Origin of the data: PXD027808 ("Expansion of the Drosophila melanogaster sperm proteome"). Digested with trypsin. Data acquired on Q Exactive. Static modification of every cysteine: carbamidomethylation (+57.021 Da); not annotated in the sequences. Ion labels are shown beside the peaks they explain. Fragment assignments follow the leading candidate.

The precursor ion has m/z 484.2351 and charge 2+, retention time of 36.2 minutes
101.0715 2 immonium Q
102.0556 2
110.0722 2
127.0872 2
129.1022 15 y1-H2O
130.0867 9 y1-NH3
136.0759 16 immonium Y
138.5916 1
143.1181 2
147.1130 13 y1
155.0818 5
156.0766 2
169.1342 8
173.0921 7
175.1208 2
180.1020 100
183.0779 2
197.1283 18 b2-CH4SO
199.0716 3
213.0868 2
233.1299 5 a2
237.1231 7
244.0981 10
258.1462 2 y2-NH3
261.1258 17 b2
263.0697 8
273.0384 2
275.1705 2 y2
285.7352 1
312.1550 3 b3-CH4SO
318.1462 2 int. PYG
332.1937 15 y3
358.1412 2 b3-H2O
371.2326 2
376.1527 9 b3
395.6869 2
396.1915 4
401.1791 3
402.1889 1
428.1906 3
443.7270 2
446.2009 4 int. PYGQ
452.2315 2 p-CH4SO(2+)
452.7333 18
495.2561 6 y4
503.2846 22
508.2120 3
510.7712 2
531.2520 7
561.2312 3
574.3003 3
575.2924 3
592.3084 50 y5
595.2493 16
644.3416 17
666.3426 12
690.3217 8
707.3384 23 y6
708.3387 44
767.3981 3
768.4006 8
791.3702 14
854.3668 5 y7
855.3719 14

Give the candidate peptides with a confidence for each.
LM(+15.99)DPYGQK [90%]

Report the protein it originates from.
Dynein-1, subspecies f (Dhc98D, Q9VAV5), residues 1760 to 1767.